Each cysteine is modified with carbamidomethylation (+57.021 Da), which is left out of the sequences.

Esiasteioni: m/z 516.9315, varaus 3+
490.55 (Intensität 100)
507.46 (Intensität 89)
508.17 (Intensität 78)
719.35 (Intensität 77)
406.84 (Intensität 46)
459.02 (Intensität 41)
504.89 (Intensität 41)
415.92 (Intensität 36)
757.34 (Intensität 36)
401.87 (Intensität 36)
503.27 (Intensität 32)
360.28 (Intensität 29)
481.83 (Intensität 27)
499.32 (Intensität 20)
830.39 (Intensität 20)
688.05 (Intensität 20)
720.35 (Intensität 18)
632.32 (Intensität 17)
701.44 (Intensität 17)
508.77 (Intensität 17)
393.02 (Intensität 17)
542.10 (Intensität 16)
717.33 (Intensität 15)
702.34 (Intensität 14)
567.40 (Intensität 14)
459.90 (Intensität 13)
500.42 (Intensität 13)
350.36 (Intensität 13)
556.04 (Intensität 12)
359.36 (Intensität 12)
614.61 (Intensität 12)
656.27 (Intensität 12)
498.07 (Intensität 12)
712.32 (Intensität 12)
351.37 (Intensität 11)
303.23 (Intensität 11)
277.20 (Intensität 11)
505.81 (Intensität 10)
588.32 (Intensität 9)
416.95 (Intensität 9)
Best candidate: KNINCSISESLQR - 99%
Mods: only the fixed ones; Elemental formula: C62H109N21O23S; Bonds covered: 7 of 12; Observed mass: 1547.773 Da; Order taken from the database: K1-S6
Labelled peaks:
490.55 (Intensität 100) "none"
507.46 (Intensität 89) "none"
508.17 (Intensität 78) "none"
719.35 (Intensität 77) "y6"
406.84 (Intensität 46) "b7-H2O 2+"
459.02 (Intensität 41) "b8 2+"
504.89 (Intensität 41) "none"
415.92 (Intensität 36) "b7 2+"
757.34 (Intensität 36) "none"
401.87 (Intensität 36) "none"
503.27 (Intensität 32) "y4"
360.28 (Intensität 29) "y6 2+"
481.83 (Intensität 27) "none"
499.32 (Intensität 20) "none"
830.39 (Intensität 20) "b7"
688.05 (Intensität 20) "b12 2+"
720.35 (Intensität 18) "y6 isotope"
632.32 (Intensität 17) "y5"
701.44 (Intensität 17) "none"
508.77 (Intensität 17) "none"
393.02 (Intensität 17) "none"
542.10 (Intensität 16) "none"
717.33 (Intensität 15) "b6"
702.34 (Intensität 14) "none"
567.40 (Intensität 14) "b10 2+"
459.90 (Intensität 13) "none"
500.42 (Intensität 13) "none"
350.36 (Intensität 13) "none"
556.04 (Intensität 12) "none"
359.36 (Intensität 12) "b6 2+"
614.61 (Intensität 12) "none"
656.27 (Intensität 12) "none"
498.07 (Intensität 12) "none"
712.32 (Intensität 12) "none"
351.37 (Intensität 11) "none"
303.23 (Intensität 11) "y2"
277.20 (Intensität 11) "none"
505.81 (Intensität 10) "none"
588.32 (Intensität 9) "none"
416.95 (Intensität 9) "none"

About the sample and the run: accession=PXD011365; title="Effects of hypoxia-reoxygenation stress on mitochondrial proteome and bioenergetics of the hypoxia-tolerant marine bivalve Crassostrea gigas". The sample derives from Magallana gigas. Sample conditions: material: gill mitochondria; extract: phosphoprotein-enriched mitochondrial proteins. Protease for the digest: trypsin. Fragment masses are of low resolution, good to about 0.5 m/z.